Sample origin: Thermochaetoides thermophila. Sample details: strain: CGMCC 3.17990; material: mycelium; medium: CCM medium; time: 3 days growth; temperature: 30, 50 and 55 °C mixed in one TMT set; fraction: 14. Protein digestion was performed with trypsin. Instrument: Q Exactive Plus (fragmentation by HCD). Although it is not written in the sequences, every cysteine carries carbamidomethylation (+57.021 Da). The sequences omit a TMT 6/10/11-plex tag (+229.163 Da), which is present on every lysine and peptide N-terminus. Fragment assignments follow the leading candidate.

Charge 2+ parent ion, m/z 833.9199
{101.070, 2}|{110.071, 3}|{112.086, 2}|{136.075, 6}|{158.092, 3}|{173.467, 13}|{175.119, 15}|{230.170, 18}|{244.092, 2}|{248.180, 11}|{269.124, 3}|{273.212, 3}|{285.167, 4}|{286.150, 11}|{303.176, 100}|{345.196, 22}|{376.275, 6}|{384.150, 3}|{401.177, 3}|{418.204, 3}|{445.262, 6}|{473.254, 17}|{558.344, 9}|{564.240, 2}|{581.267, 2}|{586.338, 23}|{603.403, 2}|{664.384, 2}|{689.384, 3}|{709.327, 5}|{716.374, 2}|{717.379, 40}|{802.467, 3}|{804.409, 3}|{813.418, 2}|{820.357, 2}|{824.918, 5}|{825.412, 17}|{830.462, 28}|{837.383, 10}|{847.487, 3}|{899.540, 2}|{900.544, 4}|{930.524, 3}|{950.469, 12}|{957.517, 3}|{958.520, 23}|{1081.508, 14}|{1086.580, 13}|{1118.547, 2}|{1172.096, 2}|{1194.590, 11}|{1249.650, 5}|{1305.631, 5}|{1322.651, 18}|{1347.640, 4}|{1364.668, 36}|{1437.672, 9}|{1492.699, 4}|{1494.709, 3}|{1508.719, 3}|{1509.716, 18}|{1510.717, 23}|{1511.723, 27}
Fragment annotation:
  175.119 y1 +R
  303.176 y2 +Q
  418.204 y3 +D
  581.267 y4 +Y
  709.327 y5 +Q
  837.383 y6 +Q
  950.469 y7 +L
  1081.508 y8 +M
  1194.590 y9 +L
  1322.651 y10 +Q
  345.196 b1 +D
  473.254 b2 +Q
  586.338 b3 +L
  717.379 b4 +M
  830.462 b5 +L
  958.520 b6 +Q
  1086.580 b7 +Q
  1249.650 b8 +Y
  1364.668 b9 +D
  158.092 y1-NH3
  285.167 y2-H2O
  286.150 y2-NH3
  401.177 y3-NH3
  564.240 y4-NH3
  820.357 y6-NH3
  1305.631 y10-NH3
  1347.640 b9-NH3
  445.262 a2
  558.344 a3
  689.384 a4
  802.467 a5
  930.524 a6
  824.918 parent-H2O^2
  825.412 parent-NH3^2
  244.092 int(DQ)
  101.070 Imm-Q
  112.086 Imm-R-NH3
  136.075 Imm-Y
  230.170 cleaved tag
Proposed sequence: DQLMLQQYDQR - very strong
Molecular formula: C68[13C]4H116N19[15N]O23S; Intensity explained: 77%; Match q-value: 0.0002; Protein match: Uncharacterized protein (CTHT_0011900, G0S106); Location: 397-407; Taxon: Chaetomium thermophilum; Measured neutral mass: 1665.825 Da